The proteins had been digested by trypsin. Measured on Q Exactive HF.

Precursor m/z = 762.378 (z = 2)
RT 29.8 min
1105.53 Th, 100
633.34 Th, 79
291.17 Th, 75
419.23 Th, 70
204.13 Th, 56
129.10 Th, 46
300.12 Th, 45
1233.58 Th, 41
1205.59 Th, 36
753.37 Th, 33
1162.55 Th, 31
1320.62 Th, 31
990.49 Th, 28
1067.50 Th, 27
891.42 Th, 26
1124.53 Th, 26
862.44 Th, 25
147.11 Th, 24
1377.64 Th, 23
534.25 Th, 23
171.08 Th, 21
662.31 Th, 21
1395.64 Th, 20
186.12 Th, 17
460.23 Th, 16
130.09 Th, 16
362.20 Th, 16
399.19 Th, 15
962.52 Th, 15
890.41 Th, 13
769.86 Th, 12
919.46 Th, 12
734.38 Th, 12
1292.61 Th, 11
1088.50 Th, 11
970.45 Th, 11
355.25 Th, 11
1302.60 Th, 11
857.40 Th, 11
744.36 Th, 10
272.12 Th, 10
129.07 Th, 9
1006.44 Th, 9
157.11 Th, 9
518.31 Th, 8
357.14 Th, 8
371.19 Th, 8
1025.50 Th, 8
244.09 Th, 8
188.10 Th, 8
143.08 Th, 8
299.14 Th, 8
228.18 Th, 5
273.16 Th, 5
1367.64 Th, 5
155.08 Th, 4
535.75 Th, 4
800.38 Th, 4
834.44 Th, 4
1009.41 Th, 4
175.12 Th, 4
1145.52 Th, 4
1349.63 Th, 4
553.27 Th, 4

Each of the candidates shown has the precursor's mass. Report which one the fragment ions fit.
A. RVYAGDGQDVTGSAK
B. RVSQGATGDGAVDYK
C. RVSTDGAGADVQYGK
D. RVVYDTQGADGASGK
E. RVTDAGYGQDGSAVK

Final answer: D, RVVYDTQGADGASGK.

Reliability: 0.99
Assigned peaks:
  147.11 y1
  204.13 y2
  291.17 y3
  362.20 y4
  419.23 y5
  534.25 y6
  662.31 y8
  891.42 y10
  1006.44 y11
  1367.64 y14
  355.25 b3
  518.31 b4
  633.34 b5
  734.38 b6
  862.44 b7
  919.46 b8
  460.23 b8^2+
  990.49 b9
  1105.53 b10
  553.27 b10^2+
  1162.55 b11
  1233.58 b12
  1320.62 b13
  1377.64 b14
  129.10 y1-18
  130.09 y1-17
  186.12 y2-18
  273.16 y3-18
  1349.63 y14-18
  1088.50 b10-17
  1145.52 b11-17
  1302.60 b13-18
  228.18 a2
  1205.59 a12
  1292.61 a13
  753.37 precursor-18^2+
  129.07 internal GA
  244.09 internal GAD